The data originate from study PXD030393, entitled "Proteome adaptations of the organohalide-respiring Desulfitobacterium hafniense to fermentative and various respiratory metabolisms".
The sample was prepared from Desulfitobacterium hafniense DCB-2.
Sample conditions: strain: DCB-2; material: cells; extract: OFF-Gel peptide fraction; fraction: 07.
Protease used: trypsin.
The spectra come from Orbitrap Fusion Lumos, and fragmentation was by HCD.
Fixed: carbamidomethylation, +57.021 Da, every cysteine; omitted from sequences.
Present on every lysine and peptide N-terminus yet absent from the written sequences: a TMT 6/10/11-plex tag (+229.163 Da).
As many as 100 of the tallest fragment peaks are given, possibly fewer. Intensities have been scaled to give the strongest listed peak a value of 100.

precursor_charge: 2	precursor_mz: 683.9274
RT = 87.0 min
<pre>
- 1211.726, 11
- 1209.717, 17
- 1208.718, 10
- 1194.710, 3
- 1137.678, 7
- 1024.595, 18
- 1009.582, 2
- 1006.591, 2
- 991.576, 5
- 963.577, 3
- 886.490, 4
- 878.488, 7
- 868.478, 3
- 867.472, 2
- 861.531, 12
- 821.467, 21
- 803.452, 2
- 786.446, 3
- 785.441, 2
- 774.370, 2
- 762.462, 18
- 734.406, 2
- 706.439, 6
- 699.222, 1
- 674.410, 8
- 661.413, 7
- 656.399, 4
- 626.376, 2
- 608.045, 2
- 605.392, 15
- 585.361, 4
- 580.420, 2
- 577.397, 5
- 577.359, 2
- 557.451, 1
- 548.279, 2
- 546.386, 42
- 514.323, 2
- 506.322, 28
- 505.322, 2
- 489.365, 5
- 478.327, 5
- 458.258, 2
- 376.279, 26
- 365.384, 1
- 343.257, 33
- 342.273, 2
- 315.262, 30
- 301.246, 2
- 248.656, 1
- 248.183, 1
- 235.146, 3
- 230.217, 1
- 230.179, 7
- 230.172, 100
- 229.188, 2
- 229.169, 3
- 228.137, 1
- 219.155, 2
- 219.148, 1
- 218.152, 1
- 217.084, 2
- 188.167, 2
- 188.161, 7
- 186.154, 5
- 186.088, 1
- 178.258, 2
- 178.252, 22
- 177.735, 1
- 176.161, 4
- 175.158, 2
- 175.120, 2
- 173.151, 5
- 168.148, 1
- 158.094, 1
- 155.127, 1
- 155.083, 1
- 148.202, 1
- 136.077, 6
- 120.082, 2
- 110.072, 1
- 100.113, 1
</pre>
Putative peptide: IYVTDGLK
Estimated confidence: 0.99
Modifications: only the fixed ones; Monoisotopic mass: 1365.8273 Da; Precursor mass error: +9.4 ppm; Explained intensity: 67%; Backbone bonds with an ion: 7 of 7; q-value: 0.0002; Protein's organism: Desulfitobacterium hafniense
What each peak is:
| m/z | ion |
|---|---|
| 136.077 | immonium Y |
| 217.084 | int(TD) |
| 230.172 | cleaved tag |
| 315.262 | a1 |
| 343.257 | b1 |
| 376.279 | y1 |
| 478.327 | a2 |
| 489.365 | y2 |
| 506.322 | b2 |
| 546.386 | y3 |
| 577.397 | a3 |
| 605.392 | b3 |
| 661.413 | y4 |
| 706.439 | b4 |
| 762.462 | y5 |
| 803.452 | b5-H2O |
| 821.467 | b5 |
| 861.531 | y6 |
| 878.488 | b6 |
| 963.577 | a7 |
| 991.576 | b7 |
| 1006.591 | y7-H2O |
| 1024.595 | y7 |